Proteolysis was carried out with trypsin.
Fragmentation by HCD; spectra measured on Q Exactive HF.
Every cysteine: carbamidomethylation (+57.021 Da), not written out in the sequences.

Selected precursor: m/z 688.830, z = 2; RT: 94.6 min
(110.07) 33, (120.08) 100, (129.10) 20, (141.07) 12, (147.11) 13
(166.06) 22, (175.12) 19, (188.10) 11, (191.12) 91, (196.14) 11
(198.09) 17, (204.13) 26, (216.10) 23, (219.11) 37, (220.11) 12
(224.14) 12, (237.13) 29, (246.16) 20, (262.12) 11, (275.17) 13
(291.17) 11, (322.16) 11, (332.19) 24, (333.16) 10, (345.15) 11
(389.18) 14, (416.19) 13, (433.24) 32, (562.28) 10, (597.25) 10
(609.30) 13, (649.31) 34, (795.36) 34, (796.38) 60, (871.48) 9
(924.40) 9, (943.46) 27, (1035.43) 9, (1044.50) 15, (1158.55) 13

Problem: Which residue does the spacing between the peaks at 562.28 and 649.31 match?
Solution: It works out to 87.03, which fits serine (S) (residue mass 87.03).

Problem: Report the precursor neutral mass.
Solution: Subtract 1.00728 from the m/z and multiply the result by 2: 1375.645 Da.

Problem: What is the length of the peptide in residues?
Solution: Length: 13 residues.

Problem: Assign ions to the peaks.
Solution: [(147.11, "y(1)"), (204.13, "y(2)"), (275.17, "y(3)"), (332.19, "y(4)"), (433.24, "y(5)"), (562.28, "y(6)"), (649.31, "y(7)"), (796.38, "y(8)"), (943.46, "y(9)"), (1044.50, "y(10)"), (1158.55, "y(11)"), (219.11, "b(2)"), (333.16, "b(3)"), (129.10, "y(1)-H2O"), (416.19, "b(4)-H2O"), (191.12, "a(2)"), (188.10, "internal NT-CO"), (198.09, "internal NT-H2O"), (216.10, "internal NT"), (262.12, "internal FN"), (120.08, "immonium F")]

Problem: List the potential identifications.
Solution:
  AFNTFFSETGAGK 99%

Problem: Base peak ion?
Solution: m/z 120.08 is due to immonium F, that is, the immonium ion of phenylalanine.